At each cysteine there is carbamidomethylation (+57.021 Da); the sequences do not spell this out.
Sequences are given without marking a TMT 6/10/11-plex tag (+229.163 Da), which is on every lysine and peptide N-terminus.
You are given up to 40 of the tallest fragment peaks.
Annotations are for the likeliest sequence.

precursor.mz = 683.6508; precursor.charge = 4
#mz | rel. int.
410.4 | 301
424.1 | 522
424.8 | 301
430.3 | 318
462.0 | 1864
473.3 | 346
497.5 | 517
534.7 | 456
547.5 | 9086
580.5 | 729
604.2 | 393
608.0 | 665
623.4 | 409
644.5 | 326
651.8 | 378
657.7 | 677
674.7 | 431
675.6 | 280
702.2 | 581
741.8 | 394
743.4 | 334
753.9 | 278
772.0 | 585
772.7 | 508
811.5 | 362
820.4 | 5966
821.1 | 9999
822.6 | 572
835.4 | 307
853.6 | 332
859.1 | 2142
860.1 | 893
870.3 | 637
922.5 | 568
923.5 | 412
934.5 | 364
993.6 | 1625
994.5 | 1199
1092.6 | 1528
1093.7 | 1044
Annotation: y8++ 820.4 | b7++ 462.0 | b8 993.6 | b9 1092.6 | b8 isotope 994.5 | b9 isotope 1093.7 | y9++ 870.3 | b12++ 822.6 | b7 922.5 | b8++ 497.5 | b7 isotope 923.5 | y2 473.3 | b2 430.3
Match: AEQGSYGAVPPKEEKPK (99%)
Mods: only the fixed ones | Elemental formula: C112[13C]16H207N25[15N]4O35 | Monoisotopic mass: 2730.5728 Da | Mass error: +0.5 ppm | Share of listed intensity explained: 34% | Backbone bonds with an ion: 6 of 16 | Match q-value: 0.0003 | Protein: Integral membrane protein (PAPYR_933, A0ABQ8UU03) | Protein's organism: Paratrimastix pyriformis

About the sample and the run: The sample was prepared from Paratrimastix pyriformis. Experimental condition: material: cells; tmt channels: differential centrifugation subcellular fractions (LOPIT). Proteins were digested with trypsin. Precursors were fragmented using CID; instrument: Orbitrap Fusion. Fragment tolerance: 0.5 m/z.